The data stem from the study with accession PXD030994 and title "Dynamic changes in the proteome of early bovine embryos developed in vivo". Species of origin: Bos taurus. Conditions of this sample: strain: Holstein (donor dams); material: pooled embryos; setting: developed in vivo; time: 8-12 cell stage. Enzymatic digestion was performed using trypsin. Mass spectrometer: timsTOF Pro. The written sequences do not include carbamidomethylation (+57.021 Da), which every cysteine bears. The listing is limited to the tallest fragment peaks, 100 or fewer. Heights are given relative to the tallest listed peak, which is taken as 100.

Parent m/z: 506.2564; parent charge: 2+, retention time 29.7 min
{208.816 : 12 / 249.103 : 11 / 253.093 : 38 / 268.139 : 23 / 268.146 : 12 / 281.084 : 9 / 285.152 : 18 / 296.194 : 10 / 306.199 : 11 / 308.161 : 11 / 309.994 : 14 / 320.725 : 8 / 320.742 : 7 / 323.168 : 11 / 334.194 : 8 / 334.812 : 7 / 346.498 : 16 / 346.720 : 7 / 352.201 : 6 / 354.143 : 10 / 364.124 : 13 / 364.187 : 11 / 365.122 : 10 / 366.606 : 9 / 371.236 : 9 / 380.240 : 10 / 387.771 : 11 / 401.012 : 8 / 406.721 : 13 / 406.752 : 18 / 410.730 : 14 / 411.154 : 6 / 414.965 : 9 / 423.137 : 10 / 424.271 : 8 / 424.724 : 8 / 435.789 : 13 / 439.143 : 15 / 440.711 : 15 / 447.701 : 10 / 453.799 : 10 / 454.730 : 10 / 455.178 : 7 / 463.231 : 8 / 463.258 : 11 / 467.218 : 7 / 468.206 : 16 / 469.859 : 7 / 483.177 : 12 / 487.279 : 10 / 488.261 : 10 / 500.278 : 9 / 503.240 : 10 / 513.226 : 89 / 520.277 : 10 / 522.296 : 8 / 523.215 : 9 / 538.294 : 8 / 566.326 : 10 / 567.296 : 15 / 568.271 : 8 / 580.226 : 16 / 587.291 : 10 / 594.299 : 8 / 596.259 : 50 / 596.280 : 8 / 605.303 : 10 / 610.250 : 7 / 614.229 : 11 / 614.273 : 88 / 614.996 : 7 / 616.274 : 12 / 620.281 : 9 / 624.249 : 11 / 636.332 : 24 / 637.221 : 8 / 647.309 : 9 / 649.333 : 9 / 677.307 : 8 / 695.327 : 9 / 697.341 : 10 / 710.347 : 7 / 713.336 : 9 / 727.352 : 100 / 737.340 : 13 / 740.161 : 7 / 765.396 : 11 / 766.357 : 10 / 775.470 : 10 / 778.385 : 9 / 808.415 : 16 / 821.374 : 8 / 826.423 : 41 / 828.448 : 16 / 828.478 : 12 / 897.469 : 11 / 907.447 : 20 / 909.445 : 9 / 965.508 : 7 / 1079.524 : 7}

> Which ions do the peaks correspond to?
513.226,y4
614.273,y5
727.352,y6
364.187,y6^2
826.423,y7
897.469,y8
285.152,b3
636.332,b6
440.711,b8^2
596.259,y5-H2O
808.415,y7-H2O
467.218,internal-LTHD
483.177,internal-THDE

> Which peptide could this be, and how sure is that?
NAVLTHDEL
Estimated confidence: 0.99

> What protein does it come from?
UDP-glucose ceramide glucosyltransferase-like 1 (UGGT2, A0AAA9RVW3), residues 1509 to 1517.

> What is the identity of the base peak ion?
Assignment for m/z 727.352: y6, i.e. the last 6 residues (LTHDEL), charge 1+.

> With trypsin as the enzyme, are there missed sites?
The peptide contains none.